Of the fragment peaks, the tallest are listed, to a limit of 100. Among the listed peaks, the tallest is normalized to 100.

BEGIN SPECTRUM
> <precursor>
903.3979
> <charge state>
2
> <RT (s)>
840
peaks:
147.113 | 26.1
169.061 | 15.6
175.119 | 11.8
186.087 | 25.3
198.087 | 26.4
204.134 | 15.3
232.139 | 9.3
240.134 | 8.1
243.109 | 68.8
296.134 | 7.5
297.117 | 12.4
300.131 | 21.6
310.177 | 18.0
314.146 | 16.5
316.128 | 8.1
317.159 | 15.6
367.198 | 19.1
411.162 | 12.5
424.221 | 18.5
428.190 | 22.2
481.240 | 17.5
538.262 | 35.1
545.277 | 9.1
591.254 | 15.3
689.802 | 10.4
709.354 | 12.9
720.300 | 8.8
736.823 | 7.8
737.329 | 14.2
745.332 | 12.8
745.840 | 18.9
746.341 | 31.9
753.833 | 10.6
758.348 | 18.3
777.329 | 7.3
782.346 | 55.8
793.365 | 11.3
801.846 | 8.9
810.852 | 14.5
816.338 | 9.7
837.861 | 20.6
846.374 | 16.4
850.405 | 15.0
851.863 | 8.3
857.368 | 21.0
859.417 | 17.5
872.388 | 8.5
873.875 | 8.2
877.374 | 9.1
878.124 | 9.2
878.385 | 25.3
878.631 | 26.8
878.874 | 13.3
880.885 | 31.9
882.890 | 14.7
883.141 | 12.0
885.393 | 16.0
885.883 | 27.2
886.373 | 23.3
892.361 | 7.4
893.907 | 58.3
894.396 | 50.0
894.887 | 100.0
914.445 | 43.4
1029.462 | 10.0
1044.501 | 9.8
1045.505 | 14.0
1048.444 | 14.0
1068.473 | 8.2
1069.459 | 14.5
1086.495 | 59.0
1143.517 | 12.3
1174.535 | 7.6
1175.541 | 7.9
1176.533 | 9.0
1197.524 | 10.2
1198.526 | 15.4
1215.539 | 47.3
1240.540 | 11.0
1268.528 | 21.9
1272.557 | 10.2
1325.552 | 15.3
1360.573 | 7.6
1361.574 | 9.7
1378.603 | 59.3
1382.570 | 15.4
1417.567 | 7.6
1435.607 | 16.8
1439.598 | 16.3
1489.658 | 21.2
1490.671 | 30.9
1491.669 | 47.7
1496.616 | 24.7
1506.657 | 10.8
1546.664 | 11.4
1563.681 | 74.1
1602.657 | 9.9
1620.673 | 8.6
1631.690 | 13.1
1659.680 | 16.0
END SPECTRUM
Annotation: 147.11 (y1), 310.18 (y2), 367.20 (y3), 424.22 (y4), 481.24 (y5), 538.26 (y6), 758.35 (y8), 914.45 (y9), 1086.50 (y11), 1215.54 (y12), 1378.60 (y13), 689.80 (y13^2), 1506.66 (y14), 753.83 (y14^2), 1563.68 (y15), 782.35 (y15^2), 846.37 (y16^2), 243.11 (b2), 300.13 (b3), 428.19 (b4), 591.25 (b5), 720.30 (b6), 1048.44 (b9), 1268.53 (b11), 1325.55 (b12), 1382.57 (b13), 1439.60 (b14), 1496.62 (b15), 1659.68 (b16), 1069.46 (y11-NH3), 1197.52 (y12-H2O), 1198.53 (y12-NH3), 1361.57 (y13-NH3), 1546.66 (y15-NH3), 837.86 (y16-NH3^2), 411.16 (b4-NH3), 1240.54 (a11), 1631.69 (a16), 894.40 (prec-H2O^2), 894.89 (prec-NH3^2), 186.09 (internal QG), 314.15 (internal QGQ)
Leading candidate: [Carbamidomethyl]-GQGQYEGDRGYGGGGYK
Match confidence: 85%
Also possible: another sequence or form, probability 15%
PTMs: carbamidomethylation on the N-terminus | Formula: C76H108N24O28 | Precursor mass error: +2.6 ppm | Cleavages seen: 14 of 16 | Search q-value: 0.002 | Protein match: Oleosin 21.2 kDa (At5g40420, Q39165) | Position in protein: 25-41 | Species: Arabidopsis thaliana | Measured neutral mass: 1804.781 Da

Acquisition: Species: Arabidopsis thaliana. Sample details: strain: Columbia-0; material: germinating seeds; genotype: wild type; extract: total protein, chloroform/methanol precipitation, tryptic digest. Proteolysis was carried out with trypsin. The mass spectrometer used was Q Exactive HF, with HCD as the fragmentation method.